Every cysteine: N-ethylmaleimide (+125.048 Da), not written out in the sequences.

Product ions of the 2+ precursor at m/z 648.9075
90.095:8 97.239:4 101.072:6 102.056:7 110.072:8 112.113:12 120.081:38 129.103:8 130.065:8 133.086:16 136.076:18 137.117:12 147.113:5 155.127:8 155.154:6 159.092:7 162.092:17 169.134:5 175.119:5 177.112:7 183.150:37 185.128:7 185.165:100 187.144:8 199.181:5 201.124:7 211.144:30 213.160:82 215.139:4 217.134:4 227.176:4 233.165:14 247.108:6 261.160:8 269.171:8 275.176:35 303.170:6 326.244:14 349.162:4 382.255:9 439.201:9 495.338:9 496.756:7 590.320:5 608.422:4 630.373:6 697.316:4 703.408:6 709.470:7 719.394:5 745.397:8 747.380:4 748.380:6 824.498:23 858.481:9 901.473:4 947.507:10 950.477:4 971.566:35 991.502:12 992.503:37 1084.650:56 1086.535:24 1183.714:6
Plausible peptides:
#1 IVLFDTLLLNK(+8), 0.98
PTMs: a heavy SILAC label on K11
Chemical formula: C56[13C]6H105N11[15N]2O16
Calculated monoisotopic mass: 1295.7944 Da
Error: +4.6 ppm
Share of listed intensity explained: 50%
Bond coverage: 10 of 10
Neutral mass: 1295.800 Da
What each peak is: 155.127 y1 | 269.171 y2 | 382.255 y3 | 495.338 y4 | 608.422 y5 | 709.470 y6 | 824.498 y7 | 971.566 y8 | 1084.650 y9 | 1183.714 y10 | 213.160 b2 | 326.244 b3 | 137.117 y1-H2O | 185.165 a2 | 187.144 internal TL-CO | 199.181 internal LL-CO | 215.139 internal TL | 227.176 internal LL | 233.165 internal LF-CO | 261.160 internal LF | 120.081 imm(F)

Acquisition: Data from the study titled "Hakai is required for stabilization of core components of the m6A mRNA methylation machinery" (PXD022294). Sampled organism(s): Drosophila melanogaster. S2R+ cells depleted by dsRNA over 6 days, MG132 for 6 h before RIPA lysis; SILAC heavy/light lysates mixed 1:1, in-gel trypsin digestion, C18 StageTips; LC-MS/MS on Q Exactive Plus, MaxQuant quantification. Digestion enzyme: trypsin. Acquired on Q Exactive Plus with HCD.